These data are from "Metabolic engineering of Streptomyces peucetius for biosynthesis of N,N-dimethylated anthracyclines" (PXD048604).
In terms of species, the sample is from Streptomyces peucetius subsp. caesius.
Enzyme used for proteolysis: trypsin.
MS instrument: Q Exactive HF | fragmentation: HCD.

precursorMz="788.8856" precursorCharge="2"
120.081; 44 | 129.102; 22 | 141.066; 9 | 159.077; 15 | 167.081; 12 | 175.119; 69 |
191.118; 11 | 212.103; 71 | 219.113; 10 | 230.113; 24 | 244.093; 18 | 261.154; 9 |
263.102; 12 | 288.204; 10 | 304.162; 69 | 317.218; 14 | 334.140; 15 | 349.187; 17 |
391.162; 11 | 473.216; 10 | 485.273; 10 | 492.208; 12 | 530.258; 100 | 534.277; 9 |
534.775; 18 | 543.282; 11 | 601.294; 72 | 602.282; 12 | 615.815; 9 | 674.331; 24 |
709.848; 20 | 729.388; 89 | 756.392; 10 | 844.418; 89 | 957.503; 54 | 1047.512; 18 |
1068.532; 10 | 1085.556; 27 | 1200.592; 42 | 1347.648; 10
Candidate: ASAFDQIDKAPEER
Est. probability: 0.99
Modifications: none | Formula: C67H105N19O25 | Matched intensity: 89% | Backbone bonds with an ion: 11 of 13 | Measured neutral mass: 1575.757 Da | Order taken from the database: A1-S2, P11-E12
Peak identities:
mz,ion
530.26,y4
729.39,y6
844.42,y7
601.29,y5
212.10,b3-H2O
175.12,y1
304.16,y2
957.50,y8
120.08,imm(F)
1200.59,y10
1085.56,y9
674.33,y11^2
230.11,b3
709.85,y12^2
1047.51,b10
244.09,int DQ
534.78,y9-NH3^2
159.08,b2
334.14,int AFD
492.21,b5
263.10,int FD
391.16,int FDQ
191.12,int AF-CO
543.28,y9^2
1068.53,y9-NH3
485.27,int QIDK
1347.65,y11
219.11,int AF
141.07,b2-H2O
534.28,y9-H2O^2